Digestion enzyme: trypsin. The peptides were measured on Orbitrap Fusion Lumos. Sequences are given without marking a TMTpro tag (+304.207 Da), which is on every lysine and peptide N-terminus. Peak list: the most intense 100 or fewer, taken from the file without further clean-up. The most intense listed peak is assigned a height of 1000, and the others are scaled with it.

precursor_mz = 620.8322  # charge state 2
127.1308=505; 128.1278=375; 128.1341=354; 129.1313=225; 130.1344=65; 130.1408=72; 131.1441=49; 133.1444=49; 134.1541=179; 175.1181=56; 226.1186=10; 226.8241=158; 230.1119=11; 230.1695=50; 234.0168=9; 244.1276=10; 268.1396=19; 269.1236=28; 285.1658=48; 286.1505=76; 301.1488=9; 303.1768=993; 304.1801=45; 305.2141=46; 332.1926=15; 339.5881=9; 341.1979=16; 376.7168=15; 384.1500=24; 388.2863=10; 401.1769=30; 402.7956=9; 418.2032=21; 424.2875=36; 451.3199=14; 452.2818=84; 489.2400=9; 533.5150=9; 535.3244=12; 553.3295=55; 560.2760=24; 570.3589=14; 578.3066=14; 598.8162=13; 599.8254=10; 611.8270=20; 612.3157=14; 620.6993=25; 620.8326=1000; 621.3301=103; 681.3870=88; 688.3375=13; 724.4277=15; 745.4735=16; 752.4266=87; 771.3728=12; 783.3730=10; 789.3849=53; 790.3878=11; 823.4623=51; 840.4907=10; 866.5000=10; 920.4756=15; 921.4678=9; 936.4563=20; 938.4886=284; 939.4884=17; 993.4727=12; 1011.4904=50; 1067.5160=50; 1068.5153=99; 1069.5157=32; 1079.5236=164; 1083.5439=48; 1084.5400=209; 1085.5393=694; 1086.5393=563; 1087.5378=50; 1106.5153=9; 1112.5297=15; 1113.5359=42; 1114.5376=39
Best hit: FTQAADQR, 99%
Mods: only the fixed ones; Precursor mass error: -2.7 ppm; Intensity explained: 67%; Measured neutral mass: 1239.650 Da
Interpreted peaks: 175.1181 y1; 303.1768 y2; 418.2032 y3; 489.2400 y4; 560.2760 y5; 688.3375 y6; 789.3849 y7; 452.2818 b1; 553.3295 b2; 681.3870 b3; 752.4266 b4; 823.4623 b5; 938.4886 b6; 285.1658 y2-H2O; 286.1505 y2-NH3; 401.1769 y3-NH3; 771.3728 y7-H2O; 535.3244 b2-H2O; 920.4756 b6-H2O; 921.4678 b6-NH3; 424.2875 a1; 724.4277 a4; 611.8270 p-H2O++; 612.3157 p-NH3++; 620.8326 p++; 230.1119 int TQ; 301.1488 int TQA; 305.2141 whole tag; 127.1308 reporter; 128.1278 reporter; 128.1341 reporter; 129.1313 reporter; 130.1344 reporter; 130.1408 reporter; 131.1441 reporter; 133.1444 reporter; 134.1541 reporter; 304.1801 y2 M+1; 621.3301 p++ M+1; 790.3878 y7 M+1; 939.4884 b6 M+1